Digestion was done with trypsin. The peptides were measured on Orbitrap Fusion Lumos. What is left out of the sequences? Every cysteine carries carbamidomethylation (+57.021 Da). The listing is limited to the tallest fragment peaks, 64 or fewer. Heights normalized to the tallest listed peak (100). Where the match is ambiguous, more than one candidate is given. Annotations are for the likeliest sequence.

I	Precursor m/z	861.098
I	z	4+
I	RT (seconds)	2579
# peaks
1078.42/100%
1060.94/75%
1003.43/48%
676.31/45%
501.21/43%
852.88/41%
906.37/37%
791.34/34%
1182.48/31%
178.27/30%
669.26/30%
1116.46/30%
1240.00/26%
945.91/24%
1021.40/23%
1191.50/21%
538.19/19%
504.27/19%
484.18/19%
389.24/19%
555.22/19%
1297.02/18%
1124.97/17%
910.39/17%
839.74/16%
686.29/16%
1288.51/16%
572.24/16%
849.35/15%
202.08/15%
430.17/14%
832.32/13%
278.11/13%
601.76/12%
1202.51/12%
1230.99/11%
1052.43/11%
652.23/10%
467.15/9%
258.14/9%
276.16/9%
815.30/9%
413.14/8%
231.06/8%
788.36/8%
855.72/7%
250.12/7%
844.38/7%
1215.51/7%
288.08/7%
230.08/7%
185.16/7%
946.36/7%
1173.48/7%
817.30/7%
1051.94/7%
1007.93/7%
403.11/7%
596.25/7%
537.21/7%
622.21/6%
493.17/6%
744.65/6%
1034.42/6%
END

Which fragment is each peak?
1078.42 (b10) | 1060.94 (y19 2+) | 1003.43 (y18 2+) | 676.31 (y6) | 501.21 (b5) | 852.88 (y15 2+) | 906.37 (y8) | 791.34 (y7) | 1182.48 (b21 2+) | 669.26 (b7-NH3) | 1116.46 (y20-NH3 2+) | 1240.00 (y22 2+) | 945.91 (y17 2+) | 1021.40 (y9) | 1191.50 (y11) | 504.27 (y4) | 484.18 (b5-NH3) | 389.24 (y3) | 555.22 (b6-NH3) | 1297.02 (y23 2+) | 1124.97 (y20 2+) | 910.39 (y16 2+) | 686.29 (b7) | 1288.51 (y23-NH3 2+) | 572.24 (b6) | 849.35 (b8) | 202.08 (b2) | 430.17 (b4) | 832.32 (b8-NH3) | 278.11 (int(NY)) | 1230.99 (y22-H2O 2+) | 1052.43 (y19-NH3 2+) | 258.14 (y2-H2O) | 276.16 (y2) | 413.14 (b4-NH3) | 231.06 (int(DD)) | 788.36 (y14 2+) | 250.12 (int(NY-CO)) | 288.08 (int(GDD)) | 230.08 (int(ND)) | 946.36 (b9-NH3) | 1051.94 (y19-H2O 2+) | 403.11 (int(GDDD)) | 596.25 (y11 2+)

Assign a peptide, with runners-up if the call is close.
NSNNAANYNDDQDDADERDLLGDDDGDDLEK
Estimated confidence: almost certain